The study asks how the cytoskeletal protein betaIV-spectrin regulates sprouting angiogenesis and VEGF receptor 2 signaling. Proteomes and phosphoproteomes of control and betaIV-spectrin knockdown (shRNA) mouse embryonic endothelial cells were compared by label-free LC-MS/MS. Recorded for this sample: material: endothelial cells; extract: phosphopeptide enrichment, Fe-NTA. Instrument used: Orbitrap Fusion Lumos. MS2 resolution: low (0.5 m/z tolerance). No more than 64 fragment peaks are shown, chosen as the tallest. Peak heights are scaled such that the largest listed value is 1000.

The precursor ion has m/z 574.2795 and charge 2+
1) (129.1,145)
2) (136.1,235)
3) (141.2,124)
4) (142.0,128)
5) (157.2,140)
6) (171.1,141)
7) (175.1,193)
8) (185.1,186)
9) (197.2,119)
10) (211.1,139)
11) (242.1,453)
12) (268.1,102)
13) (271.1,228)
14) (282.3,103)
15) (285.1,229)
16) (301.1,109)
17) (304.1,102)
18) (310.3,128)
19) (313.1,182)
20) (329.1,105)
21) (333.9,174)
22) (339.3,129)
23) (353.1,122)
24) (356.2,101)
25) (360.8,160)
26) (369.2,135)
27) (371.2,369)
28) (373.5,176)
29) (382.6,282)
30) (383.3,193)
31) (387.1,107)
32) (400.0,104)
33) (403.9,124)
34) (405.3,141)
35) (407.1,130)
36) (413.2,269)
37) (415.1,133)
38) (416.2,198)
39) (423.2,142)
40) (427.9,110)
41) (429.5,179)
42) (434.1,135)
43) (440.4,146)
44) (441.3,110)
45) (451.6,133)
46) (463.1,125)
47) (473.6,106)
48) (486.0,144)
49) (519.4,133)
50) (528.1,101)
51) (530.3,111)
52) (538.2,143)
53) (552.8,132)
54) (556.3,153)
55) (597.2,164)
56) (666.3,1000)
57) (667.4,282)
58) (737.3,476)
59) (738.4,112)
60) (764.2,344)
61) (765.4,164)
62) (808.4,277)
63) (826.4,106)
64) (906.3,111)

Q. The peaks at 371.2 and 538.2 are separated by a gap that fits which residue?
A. The match is serine (S) with phosphorylation: gap 167.0, residue mass 167.0.

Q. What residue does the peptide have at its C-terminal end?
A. Arginine, i.e. R.

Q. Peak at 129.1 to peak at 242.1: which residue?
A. Spacing 113.0 -> leucine or isoleucine (L/I), residue mass 113.1.

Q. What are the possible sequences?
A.
  AGLAAPES[Phospho]PVR (almost certain, 99%)

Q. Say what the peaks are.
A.
| m/z | ion |
|---|---|
| 129.1 | b2 |
| 175.1 | y1 |
| 242.1 | b3 |
| 285.1 | a4 or y5-H3PO4^2 |
| 313.1 | b4 |
| 353.1 | y3-H2O |
| 371.2 | y3 |
| 382.6 | y6^2 |
| 538.2 | y4 |
| 666.3 | y6-H3PO4 |
| 737.3 | y7-H3PO4 |
| 738.4 | y7-H3PO4 M+1 |
| 764.2 | y6 |
| 765.4 | y6 M+1 |
| 808.4 | y8-H3PO4 |
| 906.3 | y8 |

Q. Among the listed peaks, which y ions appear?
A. y1, y3, y4, y6 and y8.

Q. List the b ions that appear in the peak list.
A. b2, b3 and b4.

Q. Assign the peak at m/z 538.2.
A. The peak at m/z 538.2 belongs to y4, i.e. the last 4 residues (SPVR), charge 1+.